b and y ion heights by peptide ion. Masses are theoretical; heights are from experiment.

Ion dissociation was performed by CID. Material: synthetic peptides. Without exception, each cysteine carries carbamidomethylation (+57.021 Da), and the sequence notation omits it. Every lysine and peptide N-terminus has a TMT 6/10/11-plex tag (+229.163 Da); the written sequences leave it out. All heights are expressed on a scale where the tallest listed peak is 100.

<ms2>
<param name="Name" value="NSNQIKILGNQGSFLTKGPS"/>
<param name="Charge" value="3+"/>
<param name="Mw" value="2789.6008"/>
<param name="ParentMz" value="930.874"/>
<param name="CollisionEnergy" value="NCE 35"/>
<mz_array>344.213 431.245 545.288 561.821 572.348 617.382 625.851 628.890 673.347 685.432 713.943 718.430 767.925 770.964 786.431 824.467 831.514 834.994 863.504 907.020 978.582 980.554 1003.096 1037.096 1059.638 1065.614 1087.620 1122.636 1123.667 1143.689 1180.689 1224.205 1250.694 1256.773 1266.249 1294.760 1364.737 1369.857 1421.759 1426.878 1534.843 1540.921 1647.927</mz_array>
<intensity_array>7 5 9 7 91 25 9 100 20 89 34 50 2 50 27 7 32 100 89 43 23 45 36 43 11 25 25 48 30 20 16 27 18 9 2 5 9 9 34 5 18 5 7</intensity_array>
<annotation>"b1" "b2" "b3" "y9++" "b6++" "y4" "y10++" "b7++" "b4" "b8++" "b9++" "y5" "y13++" "b10++" "b5" "y14++" "y6" "b11++" "b12++" "b13++" "y7" "b14++" "y15++" "b15++" "y16++" "y8" "b16++" "y9" "y17++" "b6" "y18++" "y19++" "y10" "b7" "b17++" "b18++" "y11" "b8" "y12" "b9" "y13" "b10" "y14"</annotation>
</ms2>

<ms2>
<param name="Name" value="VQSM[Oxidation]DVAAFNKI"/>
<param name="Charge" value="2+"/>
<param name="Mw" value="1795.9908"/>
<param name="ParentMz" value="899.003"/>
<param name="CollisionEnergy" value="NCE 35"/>
<mz_array>750.471 806.392 821.508 833.455 892.545 991.614</mz_array>
<intensity_array>25 75 50 75 25 100</intensity_array>
<annotation>"y4" "b5" "y5" "b11++" "y6" "y7"</annotation>
</ms2>

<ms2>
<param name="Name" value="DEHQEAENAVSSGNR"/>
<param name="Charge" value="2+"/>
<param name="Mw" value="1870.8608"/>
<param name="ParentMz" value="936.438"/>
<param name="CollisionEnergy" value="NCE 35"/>
<mz_array>345.197 346.183 433.215 474.240 502.741 520.247 534.743 567.263 591.765 611.299 619.316 627.283 676.818 690.353 699.821 720.334 739.357 763.850 764.343 804.396 849.382 868.400 939.437 1004.476 1068.479 1133.518 1182.522 1253.560 1261.577 1352.628 1398.636 1439.660 1526.692 1527.678 1583.714 1697.756</mz_array>
<intensity_array>61 9 11 54 9 38 7 3 15 45 18 31 5 21 4 1 52 1 8 72 12 86 10 100 53 63 27 36 40 46 72 4 2 48 2 18</intensity_array>
<annotation>"b1" "y3" "y4" "b2" "y10++" "y5" "b7++" "y11++" "b8++" "b3" "y6" "b9++" "b10++" "y7" "y13++" "b11++" "b4" "b12++" "y14++" "y8" "b14++" "b5" "b6" "y10" "b7" "y11" "b8" "b9" "y12" "b10" "y13" "b11" "b12" "y14" "b13" "b14"</annotation>
</ms2>

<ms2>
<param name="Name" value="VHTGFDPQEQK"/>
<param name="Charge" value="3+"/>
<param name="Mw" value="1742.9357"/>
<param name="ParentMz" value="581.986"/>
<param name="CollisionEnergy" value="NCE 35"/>
<mz_array>252.671 284.176 312.687 329.239 376.276 381.221 386.221 429.748 443.735 466.298 487.261 492.261 504.334 556.290 560.795 567.345 620.812 624.367 633.377 639.830 684.841 761.435 771.435 858.488 886.462 973.515 1111.573</mz_array>
<intensity_array>1 2 4 2 31 2 5 4 100 11 20 9 45 38 5 7 39 3 50 6 17 6 13 34 98 3 2</intensity_array>
<annotation>"y2++" "b3++" "b4++" "b1" "y1" "y4++" "b5++" "y5++" "b6++" "b2" "y6++" "b7++" "y2" "b8++" "y7++" "b3" "b9++" "b4" "y3" "y9++" "b10++" "y4" "b5" "y5" "b6" "y6" "b8"</annotation>
</ms2>

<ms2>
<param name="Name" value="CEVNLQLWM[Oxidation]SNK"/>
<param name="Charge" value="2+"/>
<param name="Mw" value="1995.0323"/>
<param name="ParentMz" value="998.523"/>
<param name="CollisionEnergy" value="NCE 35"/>
<mz_array>376.276 390.201 490.319 519.243 576.308 577.351 618.312 689.871 724.386 732.355 739.405 803.927 845.439 910.465 973.497 1023.549 1086.582 1151.608 1264.692 1272.661 1378.735 1419.696 1477.803 1506.728 1606.846 1620.771</mz_array>
<intensity_array>24 15 15 49 4 41 40 3 23 55 2 3 66 43 100 32 89 28 18 47 32 16 17 5 9 6</intensity_array>
<annotation>"y1" "b1" "y2" "b2" "y7++" "y3" "b3" "y9++" "y4" "b4" "y10++" "y11++" "b5" "y5" "b6" "y6" "b7" "y7" "y8" "b8" "y9" "b9" "y10" "b10" "y11" "b11"</annotation>
</ms2>

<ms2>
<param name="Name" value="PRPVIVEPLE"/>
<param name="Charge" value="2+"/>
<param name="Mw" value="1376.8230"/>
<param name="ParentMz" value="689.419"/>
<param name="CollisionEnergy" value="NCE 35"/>
<mz_array>261.145 358.197 396.768 446.303 483.324 487.240 510.824 559.350 580.377 586.308 615.892 679.445 792.529 891.598 895.513 1020.640 1230.777</mz_array>
<intensity_array>9 32 3 12 2 5 63 78 1 1 72 8 11 27 1 100 2</intensity_array>
<annotation>"y2" "y3" "b5++" "b6++" "b2" "y4" "b7++" "b8++" "b3" "y5" "b9++" "b4" "b5" "b6" "y8" "b7" "b9"</annotation>
</ms2>

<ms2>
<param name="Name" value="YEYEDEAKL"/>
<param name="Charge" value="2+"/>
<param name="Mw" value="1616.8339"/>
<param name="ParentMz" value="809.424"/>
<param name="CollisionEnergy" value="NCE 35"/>
<mz_array>393.234 489.360 522.276 560.397 685.339 689.440 743.877 804.466 814.382 929.409 933.509 1058.452 1096.572 1129.489 1225.615</mz_array>
<intensity_array>15 13 39 36 17 81 100 4 10 99 17 29 40 13 21</intensity_array>
<annotation>"b1" "y2" "b2" "y3" "b3" "y4" "b8++" "y5" "b4" "b5" "y6" "b6" "y7" "b7" "y8"</annotation>
</ms2>

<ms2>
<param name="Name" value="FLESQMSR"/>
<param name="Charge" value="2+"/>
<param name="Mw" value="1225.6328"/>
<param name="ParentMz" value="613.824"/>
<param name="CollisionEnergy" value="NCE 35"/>
<mz_array>175.119 262.151 377.239 393.191 490.323 521.250 608.282 619.365 706.397 737.325 834.456 850.409 965.496 1052.528</mz_array>
<intensity_array>6 4 78 8 68 32 100 68 20 39 87 87 60 49</intensity_array>
<annotation>"y1" "y2" "b1" "y3" "b2" "y4" "y5" "b3" "b4" "y6" "b5" "y7" "b6" "b7"</annotation>
</ms2>

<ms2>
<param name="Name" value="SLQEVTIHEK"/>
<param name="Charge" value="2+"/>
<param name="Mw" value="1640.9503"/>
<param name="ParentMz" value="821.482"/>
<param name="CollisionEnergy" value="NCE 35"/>
<mz_array>317.202 376.276 428.758 430.286 505.318 542.814 558.345 569.327 606.843 633.848 642.377 663.385 687.387 755.461 786.456 856.509 887.504 955.577 1000.588 1084.620 1137.646 1212.679 1266.689 1325.763</mz_array>
<intensity_array>15 53 1 17 47 2 28 1 4 6 100 7 68 31 59 65 47 44 46 29 29 18 32 11</intensity_array>
<annotation>"b1" "y1" "y5++" "b2" "y2" "y7++" "b3" "b8++" "y8++" "b9++" "y3" "y9++" "b4" "y4" "b5" "y5" "b6" "y6" "b7" "y7" "b8" "y8" "b9" "y9"</annotation>
</ms2>

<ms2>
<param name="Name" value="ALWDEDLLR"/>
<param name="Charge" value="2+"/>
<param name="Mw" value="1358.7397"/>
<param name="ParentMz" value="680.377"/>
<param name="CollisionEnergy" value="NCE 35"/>
<mz_array>288.203 301.207 401.287 414.291 516.314 600.371 645.357 715.398 760.384 844.440 946.463 959.467 1059.547 1072.551 1185.635</mz_array>
<intensity_array>2 17 75 18 22 12 85 91 9 17 20 100 19 22 18</intensity_array>
<annotation>"y2" "b1" "y3" "b2" "y4" "b3" "y5" "b4" "y6" "b5" "y7" "b6" "y8" "b7" "b8"</annotation>
</ms2>

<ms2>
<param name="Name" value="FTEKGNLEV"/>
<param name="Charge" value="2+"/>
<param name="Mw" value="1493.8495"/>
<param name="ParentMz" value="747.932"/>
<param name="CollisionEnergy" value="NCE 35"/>
<mz_array>377.239 478.286 482.797 511.308 568.329 607.329 624.871 689.393 888.535 1017.578 1021.608 1118.625 1135.651</mz_array>
<intensity_array>4 2 7 3 31 8 32 100 8 2 1 9 1</intensity_array>
<annotation>"b1" "b2" "b4++" "b5++" "b6++" "b3" "b7++" "b8++" "y6" "y7" "b5" "y8" "b6"</annotation>
</ms2>

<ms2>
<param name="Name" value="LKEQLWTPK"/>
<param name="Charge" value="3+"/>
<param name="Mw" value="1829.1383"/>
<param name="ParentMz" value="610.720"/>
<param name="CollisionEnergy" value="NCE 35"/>
<mz_array>237.168 287.692 343.254 350.760 376.276 415.281 473.328 479.310 535.852 565.824 574.376 628.892 679.416 700.512 727.942 744.453 760.456 829.555 873.540 957.613 1001.598 1070.697 1130.641 1256.777 1357.824</mz_array>
<intensity_array>2 1 3 4 20 36 100 78 93 2 30 59 81 2 2 13 30 12 9 3 4 5 1 2 4</intensity_array>
<annotation>"y2++" "y3++" "b1" "b2++" "y1" "b3++" "y2" "b4++" "b5++" "y7++" "y3" "b6++" "b7++" "b2" "b8++" "y8++" "y4" "b3" "y5" "b4" "y6" "b5" "y7" "b6" "b7"</annotation>
</ms2>

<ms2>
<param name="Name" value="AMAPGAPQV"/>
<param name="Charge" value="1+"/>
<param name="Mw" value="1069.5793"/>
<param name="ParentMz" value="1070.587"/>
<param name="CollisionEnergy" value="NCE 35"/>
<mz_array>301.207 343.198 432.248 503.285 568.309 600.338 639.346 657.359 728.396 770.387 825.449 953.508</mz_array>
<intensity_array>3 10 29 65 46 4 15 33 100 2 2 20</intensity_array>
<annotation>"b1" "y3" "b2" "b3" "y6" "b4" "y7" "b5" "b6" "y8" "b7" "b8"</annotation>
</ms2>